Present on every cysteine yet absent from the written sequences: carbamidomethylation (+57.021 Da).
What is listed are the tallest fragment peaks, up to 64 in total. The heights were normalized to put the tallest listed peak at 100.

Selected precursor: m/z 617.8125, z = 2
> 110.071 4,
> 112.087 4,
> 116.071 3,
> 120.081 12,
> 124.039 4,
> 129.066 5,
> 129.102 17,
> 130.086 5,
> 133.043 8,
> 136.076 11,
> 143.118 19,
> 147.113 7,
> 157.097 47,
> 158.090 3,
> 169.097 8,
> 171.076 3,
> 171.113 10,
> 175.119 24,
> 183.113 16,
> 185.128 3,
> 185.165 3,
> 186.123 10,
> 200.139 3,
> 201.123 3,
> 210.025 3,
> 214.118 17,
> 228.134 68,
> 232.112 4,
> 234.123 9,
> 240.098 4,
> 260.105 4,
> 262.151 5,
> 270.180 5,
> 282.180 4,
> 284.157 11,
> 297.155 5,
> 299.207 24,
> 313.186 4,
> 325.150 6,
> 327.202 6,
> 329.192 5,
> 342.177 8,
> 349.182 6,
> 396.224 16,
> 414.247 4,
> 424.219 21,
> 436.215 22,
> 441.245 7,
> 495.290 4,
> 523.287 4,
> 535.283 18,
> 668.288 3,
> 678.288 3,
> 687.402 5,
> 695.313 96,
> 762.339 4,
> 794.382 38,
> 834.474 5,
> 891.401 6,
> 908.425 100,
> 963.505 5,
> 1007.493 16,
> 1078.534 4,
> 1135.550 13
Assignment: VGAVNVCVSSSR (confident, 99%)
Modifications: only the fixed ones
Formula: C49H87N17O18S
Matched intensity: 78%
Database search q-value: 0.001
Observed mass: 1233.610 Da
Peptide ends: one end was not made by the enzyme
Assignments: 112.087 (imm(R-NH3)), 129.066 (internal GA), 129.102 (a2), 133.043 (imm(C(cam))), 143.118 (internal AV-CO), 157.097 (b2), 158.090 (y1-NH3), 171.113 (internal AV), 175.119 (y1), 186.123 (internal VN-CO), 200.139 (a3), 214.118 (internal VN), 228.134 (b3), 232.112 (internal VC-CO), 260.105 (internal VC), 262.151 (y2), 299.207 (a4), 313.186 (internal VNV), 327.202 (b4), 342.177 (internal GAVN), 349.182 (y3), 424.219 (b5-NH3), 436.215 (y4), 441.245 (b5), 523.287 (b6-NH3), 535.283 (y5), 678.288 (y6-NH3), 695.313 (y6), 794.382 (y7), 891.401 (y8-NH3), 908.425 (y8), 1007.493 (y9), 1078.534 (y10), 1135.550 (y11)

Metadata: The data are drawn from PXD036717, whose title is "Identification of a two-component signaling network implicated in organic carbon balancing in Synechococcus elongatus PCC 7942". In terms of species, the sample is from Synechococcus elongatus PCC 7942 = FACHB-805. Sample details: strain: PCC 7942; material: cells; genotype: sucrose export strain (CscB-SPS); extract: streptavidin-enriched biotinylated proteins; comparison: RpaA-APEX2 bait versus parent strain without fusion. Digestion of the proteins employed trypsin. MS used: Q Exactive. The peak lists were processed by MaxQuant, which moves fragments of known charge to their 1+ m/z.